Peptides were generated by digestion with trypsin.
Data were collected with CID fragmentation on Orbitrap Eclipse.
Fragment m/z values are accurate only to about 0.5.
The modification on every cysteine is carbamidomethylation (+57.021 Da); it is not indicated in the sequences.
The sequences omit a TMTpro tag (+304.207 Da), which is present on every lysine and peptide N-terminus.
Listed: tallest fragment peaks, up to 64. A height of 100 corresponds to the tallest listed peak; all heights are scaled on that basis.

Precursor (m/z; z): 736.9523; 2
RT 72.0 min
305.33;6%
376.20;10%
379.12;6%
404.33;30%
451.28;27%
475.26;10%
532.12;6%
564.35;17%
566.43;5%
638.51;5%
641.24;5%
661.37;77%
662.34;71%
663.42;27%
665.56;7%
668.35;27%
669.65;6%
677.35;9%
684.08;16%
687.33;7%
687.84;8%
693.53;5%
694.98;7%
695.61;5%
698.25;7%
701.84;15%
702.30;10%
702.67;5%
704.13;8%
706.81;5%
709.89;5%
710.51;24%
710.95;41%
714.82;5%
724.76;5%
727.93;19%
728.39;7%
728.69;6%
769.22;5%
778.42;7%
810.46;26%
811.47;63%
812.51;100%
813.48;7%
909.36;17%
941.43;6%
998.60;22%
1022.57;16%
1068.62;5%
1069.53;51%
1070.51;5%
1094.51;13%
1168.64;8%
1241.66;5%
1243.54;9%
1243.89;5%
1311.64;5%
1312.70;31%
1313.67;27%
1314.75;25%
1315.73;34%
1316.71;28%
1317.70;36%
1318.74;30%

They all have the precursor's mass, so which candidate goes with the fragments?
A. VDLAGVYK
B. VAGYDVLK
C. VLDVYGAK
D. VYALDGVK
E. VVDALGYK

B; VAGYDVLK.

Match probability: 99%
Matched peaks:
  1069.53 y7
  404.33 b1
  451.28 y1
  810.46 b5
  998.60 y6
  727.93 prec-H2O²⁺
  564.35 y2
  909.36 b6
  1022.57 b7
  376.20 a1
  475.26 b2
  677.35 b4-H2O
  778.42 y4
  941.43 y5
  532.12 b3
  1070.51 y7 isotope